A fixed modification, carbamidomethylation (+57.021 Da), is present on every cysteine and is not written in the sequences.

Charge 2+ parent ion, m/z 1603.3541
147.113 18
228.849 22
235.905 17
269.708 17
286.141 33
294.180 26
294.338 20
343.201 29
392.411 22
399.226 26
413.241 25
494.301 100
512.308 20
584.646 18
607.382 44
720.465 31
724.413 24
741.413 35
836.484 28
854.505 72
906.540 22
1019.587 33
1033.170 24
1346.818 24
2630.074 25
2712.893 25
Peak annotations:
- 147.11: y1 +K
- 294.18: y2 +F
- 494.30: y4 +SI
- 607.38: y5 +L
- 720.47: y6 +L
- 1019.59: y9 +NNA
- 286.14: b3 +VAD
- 399.23: b4 +I
- 512.31: b5 +L
- 741.41: b7 +TQ
- 854.51: b8 +L
- 836.48: b8-H2O
- 413.24: ADIL internal
Top hit: VADILTQLLQTDDSAEFNLVNNALLSIFK (0.90)
Mods: none; Elemental formula: C144H233N35O47; Calculated mass: 3204.6918 Da; Explained intensity: 63%; Bonds covered: 11 of 28; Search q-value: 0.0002; Source protein: Apoptosis inhibitor 5 (API5, Q9BZZ5); Protein positions: 98-126; Species: Homo sapiens; Order not fixed by the main ion series: V1-D3, T6-Q7, L9-V20, N21-A23, S26-I27

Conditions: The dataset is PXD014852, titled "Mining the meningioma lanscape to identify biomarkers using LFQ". Origin (species): Homo sapiens. Sample conditions: material: brain tumor tissue; clinical group: meningioma. Proteolytic enzyme: trypsin. Precursors were fragmented using HCD; instrument: Q Exactive.